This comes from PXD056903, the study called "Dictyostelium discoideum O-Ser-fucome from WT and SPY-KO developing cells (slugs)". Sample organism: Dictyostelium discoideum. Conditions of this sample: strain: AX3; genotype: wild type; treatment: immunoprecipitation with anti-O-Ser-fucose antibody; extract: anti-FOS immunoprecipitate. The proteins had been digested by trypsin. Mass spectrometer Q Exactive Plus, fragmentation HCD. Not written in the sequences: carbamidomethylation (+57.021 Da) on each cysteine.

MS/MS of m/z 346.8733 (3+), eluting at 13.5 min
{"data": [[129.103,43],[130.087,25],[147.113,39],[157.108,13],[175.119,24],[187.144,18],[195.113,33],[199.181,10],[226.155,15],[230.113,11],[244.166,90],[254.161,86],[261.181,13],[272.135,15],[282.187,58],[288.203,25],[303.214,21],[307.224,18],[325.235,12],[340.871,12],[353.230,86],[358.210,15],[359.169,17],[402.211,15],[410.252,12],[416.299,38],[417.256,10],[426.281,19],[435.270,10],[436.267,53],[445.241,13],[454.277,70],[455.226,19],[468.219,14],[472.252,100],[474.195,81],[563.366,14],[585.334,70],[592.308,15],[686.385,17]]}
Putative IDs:
1) RPVTLNNPK [99%]
Mods: none | Chemical formula: C45H79N15O13 | Error: -0.1 ppm | Matched intensity: 61% | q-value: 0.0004 | Protein match: Large ribosomal subunit protein uL23 (rpl23a, Q54BQ3) | Position in protein: 61-69 | Protein's organism: Dictyostelium discoideum | Observed mass: 1037.598 Da | Residues whose order the peaks leave open: R1-P2
Peaks accounted for: 129.103 = y1-H2O; 130.087 = y1-NH3; 147.113 = y1; 226.155 = y2-H2O; 244.166 = y2; 254.161 = b2; 325.235 = a3; 340.871 = precursor-H2O+++; 353.230 = b3; 358.210 = y3; 426.281 = a4; 436.267 = b4-H2O; 454.277 = b4; 455.226 = y4-NH3; 472.252 = y4; 585.334 = y5; 686.385 = y6
Probable second peptide in the scan: RDSDFIRK, 3+, precursor 346.19. Ions: 272.135 = b2; 303.214 = y2; 359.169 = b3; 416.299 = y3; 474.195 = b4; 563.366 = y4